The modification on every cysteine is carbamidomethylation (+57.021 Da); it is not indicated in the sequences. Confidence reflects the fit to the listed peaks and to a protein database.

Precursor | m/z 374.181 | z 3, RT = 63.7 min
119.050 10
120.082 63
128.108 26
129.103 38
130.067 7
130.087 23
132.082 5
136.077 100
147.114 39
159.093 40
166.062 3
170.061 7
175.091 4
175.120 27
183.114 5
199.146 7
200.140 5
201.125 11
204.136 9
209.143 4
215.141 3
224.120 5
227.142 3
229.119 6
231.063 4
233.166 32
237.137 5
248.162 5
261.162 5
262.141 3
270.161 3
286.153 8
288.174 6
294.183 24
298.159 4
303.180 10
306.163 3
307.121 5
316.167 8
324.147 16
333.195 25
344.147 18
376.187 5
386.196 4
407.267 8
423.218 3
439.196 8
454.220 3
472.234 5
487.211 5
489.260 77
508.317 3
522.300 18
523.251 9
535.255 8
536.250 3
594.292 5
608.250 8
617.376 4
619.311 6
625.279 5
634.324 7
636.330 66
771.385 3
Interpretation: YWHVSDWK
Probability correct: 0.99
Formula: C55H69N13O13
Monoisotopic mass: 1119.5138 Da
Intensity explained: 35%
Backbone bonds with an ion: 5 of 7
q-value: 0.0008
Source protein: Uncharacterized protein (e96h0303, Q402D2)
Observed mass: 1119.521 Da
Stretches of unproven order: Y1-W2, S5-D6
Assigned peaks: 147.114 -> y1 | 333.195 -> y2 | 535.255 -> y4 | 634.324 -> y5 | 771.385 -> y6 | 386.196 -> y6^2+ | 487.211 -> b3 | 129.103 -> y1-18 | 130.087 -> y1-17 | 316.167 -> y2-17 | 423.218 -> int(WHV) | 439.196 -> int(HVSD) | 136.077 -> immonium Y | 159.093 -> immonium W

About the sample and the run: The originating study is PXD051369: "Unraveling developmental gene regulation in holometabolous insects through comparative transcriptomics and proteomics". The origin of the sample is Bombyx mori. Recorded for this sample: material: whole animal; time: egg, freshly laid (white); stage: egg. For digestion, trypsin was used. Run on Orbitrap Exploris 480, fragmented with HCD.